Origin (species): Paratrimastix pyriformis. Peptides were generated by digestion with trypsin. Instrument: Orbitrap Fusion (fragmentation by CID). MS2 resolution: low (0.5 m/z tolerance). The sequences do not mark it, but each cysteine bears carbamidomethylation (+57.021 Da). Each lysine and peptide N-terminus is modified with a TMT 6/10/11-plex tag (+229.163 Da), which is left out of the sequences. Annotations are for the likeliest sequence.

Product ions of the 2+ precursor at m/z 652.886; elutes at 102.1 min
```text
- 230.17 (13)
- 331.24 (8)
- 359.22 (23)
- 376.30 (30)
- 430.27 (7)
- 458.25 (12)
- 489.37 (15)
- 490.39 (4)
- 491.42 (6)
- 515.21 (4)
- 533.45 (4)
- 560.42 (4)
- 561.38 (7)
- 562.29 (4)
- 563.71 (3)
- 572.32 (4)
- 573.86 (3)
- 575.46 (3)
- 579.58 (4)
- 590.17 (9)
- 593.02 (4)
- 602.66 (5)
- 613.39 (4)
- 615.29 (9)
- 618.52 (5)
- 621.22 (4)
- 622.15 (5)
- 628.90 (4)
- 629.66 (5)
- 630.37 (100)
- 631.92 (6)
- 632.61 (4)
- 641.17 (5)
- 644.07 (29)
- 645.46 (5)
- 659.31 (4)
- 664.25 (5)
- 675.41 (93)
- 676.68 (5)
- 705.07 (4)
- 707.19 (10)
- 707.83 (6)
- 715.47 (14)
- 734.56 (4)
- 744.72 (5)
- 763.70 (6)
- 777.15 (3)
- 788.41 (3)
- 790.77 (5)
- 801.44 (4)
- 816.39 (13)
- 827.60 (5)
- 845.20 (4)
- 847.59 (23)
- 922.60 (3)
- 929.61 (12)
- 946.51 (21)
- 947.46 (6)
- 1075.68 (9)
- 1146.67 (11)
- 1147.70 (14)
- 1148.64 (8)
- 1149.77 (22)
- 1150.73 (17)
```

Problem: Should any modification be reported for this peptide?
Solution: Nope.

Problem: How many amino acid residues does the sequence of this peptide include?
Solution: Residue count: 7.

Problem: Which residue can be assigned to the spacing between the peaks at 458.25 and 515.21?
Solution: The match is glycine (G): gap 56.96, residue mass 57.02.

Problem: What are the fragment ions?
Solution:
331.24	a1+
359.22	b1+
376.30	y1+
430.27	a2+
458.25	b2+
489.37	y2+
490.39	y2+ isotope
515.21	b3+
630.37	b4+
644.07	precursor-H2O++
675.41	y3+
788.41	a5+
816.39	b5+
847.59	y5+
929.61	b6+ or y6-NH3+
946.51	y6+
947.46	y6+ isotope

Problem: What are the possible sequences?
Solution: EVGDWLK
Confidence: secure, 99%